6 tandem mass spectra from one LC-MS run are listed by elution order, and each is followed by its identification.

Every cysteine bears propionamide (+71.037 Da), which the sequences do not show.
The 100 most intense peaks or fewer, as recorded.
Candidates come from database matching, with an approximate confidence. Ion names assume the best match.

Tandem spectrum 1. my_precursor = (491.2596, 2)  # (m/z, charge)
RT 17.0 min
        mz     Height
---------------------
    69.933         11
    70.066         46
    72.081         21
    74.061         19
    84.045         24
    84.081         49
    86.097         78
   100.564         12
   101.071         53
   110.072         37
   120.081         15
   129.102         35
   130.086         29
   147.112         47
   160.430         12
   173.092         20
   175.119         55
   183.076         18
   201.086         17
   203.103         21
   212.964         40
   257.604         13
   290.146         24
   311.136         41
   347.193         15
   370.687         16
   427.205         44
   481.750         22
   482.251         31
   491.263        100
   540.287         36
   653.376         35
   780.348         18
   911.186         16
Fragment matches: 84.045 is imm(E-H2O); 86.097 is imm(L/I); 101.071 is imm(Q); 110.072 is imm(H); 173.092 is a2; 175.119 is y1; 183.076 is b2-H2O; 201.086 is b2; 290.146 is y2; 311.136 is b3-H2O; 427.205 is y3; 482.251 is parent-H2O++; 540.287 is y4; 653.376 is y5
Leading candidate: EAQLIHDR
Conf.: very strong, 99%
Mods: none; Chemical formula: C41H68N14O14; Precursor error: +0.7 ppm; Organism: Bos taurus

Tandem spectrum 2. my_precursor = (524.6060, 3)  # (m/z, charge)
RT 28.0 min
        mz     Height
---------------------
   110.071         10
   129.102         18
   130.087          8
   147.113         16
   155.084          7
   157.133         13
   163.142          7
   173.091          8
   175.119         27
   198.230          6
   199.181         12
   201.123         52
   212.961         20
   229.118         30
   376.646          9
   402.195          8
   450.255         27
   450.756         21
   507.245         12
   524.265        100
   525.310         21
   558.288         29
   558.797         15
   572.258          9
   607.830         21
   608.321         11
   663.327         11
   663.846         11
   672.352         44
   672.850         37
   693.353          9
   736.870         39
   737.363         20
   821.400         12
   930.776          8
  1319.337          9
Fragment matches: 175.119 is y1; 201.123 is a2; 229.118 is b2; 450.255 is y7++; 450.756 is y7++ isotope; 558.288 is y9++; 607.830 is y10++; 663.846 is y11-NH3++; 672.352 is y11++; 672.850 is y11++ isotope; 736.870 is y12++
Leading candidate: VEEVTDERPQTIR
Conf.: very strong, 99%
Mods: none; Chemical formula: C65H110N20O25; Precursor error: +0.7 ppm; Organism: Bos taurus

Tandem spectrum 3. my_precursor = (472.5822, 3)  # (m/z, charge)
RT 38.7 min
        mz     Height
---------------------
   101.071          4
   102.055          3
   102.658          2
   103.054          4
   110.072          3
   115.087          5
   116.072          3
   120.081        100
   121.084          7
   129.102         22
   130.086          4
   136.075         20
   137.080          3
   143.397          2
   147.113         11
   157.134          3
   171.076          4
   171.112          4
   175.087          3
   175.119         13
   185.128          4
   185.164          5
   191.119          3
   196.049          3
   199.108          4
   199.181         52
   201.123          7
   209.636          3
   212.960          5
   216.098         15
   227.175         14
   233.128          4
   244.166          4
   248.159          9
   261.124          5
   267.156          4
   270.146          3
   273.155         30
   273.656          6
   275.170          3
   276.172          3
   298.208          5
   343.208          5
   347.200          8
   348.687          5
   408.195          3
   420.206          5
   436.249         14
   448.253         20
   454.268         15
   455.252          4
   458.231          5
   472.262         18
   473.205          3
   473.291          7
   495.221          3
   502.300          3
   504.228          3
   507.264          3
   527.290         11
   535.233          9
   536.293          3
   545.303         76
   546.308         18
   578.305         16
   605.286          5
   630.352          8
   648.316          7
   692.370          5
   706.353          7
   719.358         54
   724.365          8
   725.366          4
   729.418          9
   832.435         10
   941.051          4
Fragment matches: 120.081 is imm(F); 121.084 is imm(F) isotope; 136.075 is imm(Y); 137.080 is imm(Y) isotope; 171.112 is PT-CO internal; 175.119 is y1; 199.108 is PT internal; 233.128 is PY-CO internal; 261.124 is PY internal; 273.155 is y5++; 273.656 is y5++ isotope; 276.172 is b2; 347.200 is y3; 448.253 is y4; 495.221 is SPYF internal; 527.290 is y5-H2O; 545.303 is y5; 546.308 is y5 isotope; 692.370 is y6; 706.353 is b6-H2O; 724.365 is b6; 725.366 is b6 isotope
Leading candidate: FKTSPYFPTTAR
Conf.: very strong, 99%
Mods: none; Chemical formula: C67H98N16O18; Precursor error: +0.2 ppm; Organism: Bos taurus
Apparently also in the isolation window: IIALDGDTK/2 at m/z 473.27, with 147.113 is y1; 227.175 is b2; 248.159 is y2; 420.206 is y4; 535.233 is y5; 648.316 is y6; 719.358 is y7; 832.435 is y8

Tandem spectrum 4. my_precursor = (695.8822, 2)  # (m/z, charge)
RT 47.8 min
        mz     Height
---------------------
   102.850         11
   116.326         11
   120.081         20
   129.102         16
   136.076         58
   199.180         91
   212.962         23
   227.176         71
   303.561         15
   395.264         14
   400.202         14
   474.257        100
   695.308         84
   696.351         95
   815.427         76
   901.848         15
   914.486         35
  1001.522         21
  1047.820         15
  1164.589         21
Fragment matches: 129.102 is y1-H2O; 136.076 is imm(Y); 199.180 is a2; 227.176 is b2; 474.257 is y4; 815.427 is y8; 914.486 is y9; 1001.522 is y10; 1164.589 is y11
Leading candidate: LLYSVGANVPTEK
Conf.: strong, 90%
Mods: none; Chemical formula: C63H103N15O20; Precursor error: -0.4 ppm; Organism: Bos taurus

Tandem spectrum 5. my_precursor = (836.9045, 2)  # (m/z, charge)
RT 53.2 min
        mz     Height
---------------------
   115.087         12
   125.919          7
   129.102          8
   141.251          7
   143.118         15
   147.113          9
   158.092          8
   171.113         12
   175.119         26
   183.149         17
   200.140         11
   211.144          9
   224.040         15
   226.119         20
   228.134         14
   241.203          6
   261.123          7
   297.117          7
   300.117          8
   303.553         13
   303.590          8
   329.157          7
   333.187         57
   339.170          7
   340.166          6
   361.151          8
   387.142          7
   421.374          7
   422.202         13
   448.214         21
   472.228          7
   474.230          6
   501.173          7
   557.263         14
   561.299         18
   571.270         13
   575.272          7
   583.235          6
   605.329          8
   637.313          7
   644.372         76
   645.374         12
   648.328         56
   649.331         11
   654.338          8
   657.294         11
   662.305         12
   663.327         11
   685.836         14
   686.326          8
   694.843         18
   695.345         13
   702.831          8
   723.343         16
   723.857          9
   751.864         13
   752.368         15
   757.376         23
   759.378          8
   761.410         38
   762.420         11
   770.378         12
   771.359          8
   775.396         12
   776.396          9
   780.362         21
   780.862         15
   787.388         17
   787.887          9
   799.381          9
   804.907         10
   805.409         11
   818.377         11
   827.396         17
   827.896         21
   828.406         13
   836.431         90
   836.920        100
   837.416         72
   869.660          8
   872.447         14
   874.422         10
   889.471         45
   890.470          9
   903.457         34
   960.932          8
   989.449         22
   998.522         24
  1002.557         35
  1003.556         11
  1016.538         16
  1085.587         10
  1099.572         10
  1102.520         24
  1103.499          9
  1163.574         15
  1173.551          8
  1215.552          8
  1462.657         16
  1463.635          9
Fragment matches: 158.092 is y1-NH3; 175.119 is y1; 183.149 is a2; 211.144 is b2; 300.117 is PSD internal; 571.270 is b6; 644.372 is y6; 645.374 is y6 isotope; 771.359 is y15-H2O++; 780.362 is y15++; 780.862 is y15++ isotope; 799.381 is b8; 827.896 is parent-H2O++; 874.422 is y8; 989.449 is y9; 1102.520 is y10; 1462.657 is y14
Leading candidate: LPSDSALDDDPASLTR
Conf.: strong, 90%
Mods: none; Chemical formula: C69H113N19O29; Precursor error: -0.4 ppm; Organism: Bos taurus

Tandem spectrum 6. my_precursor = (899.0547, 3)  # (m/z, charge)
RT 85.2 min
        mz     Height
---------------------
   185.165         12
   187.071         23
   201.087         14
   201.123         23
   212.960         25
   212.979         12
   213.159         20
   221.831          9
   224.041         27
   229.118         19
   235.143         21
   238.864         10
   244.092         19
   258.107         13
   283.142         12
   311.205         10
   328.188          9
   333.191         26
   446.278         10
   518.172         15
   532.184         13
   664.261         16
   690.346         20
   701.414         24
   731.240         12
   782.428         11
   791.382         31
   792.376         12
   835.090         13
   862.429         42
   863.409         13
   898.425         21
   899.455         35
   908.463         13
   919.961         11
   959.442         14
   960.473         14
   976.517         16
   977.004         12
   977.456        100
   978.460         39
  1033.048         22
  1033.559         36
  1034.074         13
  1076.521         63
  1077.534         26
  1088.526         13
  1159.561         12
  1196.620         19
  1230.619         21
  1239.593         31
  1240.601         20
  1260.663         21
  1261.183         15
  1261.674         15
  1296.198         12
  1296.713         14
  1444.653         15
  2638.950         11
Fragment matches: 187.071 is b2; 333.191 is y2; 446.278 is y3; 518.172 is b5; 690.346 is y5; 791.382 is y6; 862.429 is y7; 959.442 is y8-H2O; 977.456 is y8; 978.460 is y8 isotope; 1076.521 is y9; 1239.593 is y10; 1240.601 is y10 isotope
Leading candidate: GEEDSWDFGTGAGFYVDATEDLWK
Conf.: strong, 90%
Mods: none; Chemical formula: C122H163N27O43; Precursor error: +0.9 ppm; Organism: Bos taurus

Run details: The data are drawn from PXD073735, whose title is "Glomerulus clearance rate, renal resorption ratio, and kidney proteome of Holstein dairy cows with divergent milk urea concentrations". The sample analysed here came from Bos taurus. The sample: strain: German Holstein; material: kidney cortex and medulla; medium: total mixed ration, 15% crude protein. Proteolysis was carried out with trypsin. Mass spectrometer: Q Exactive HF.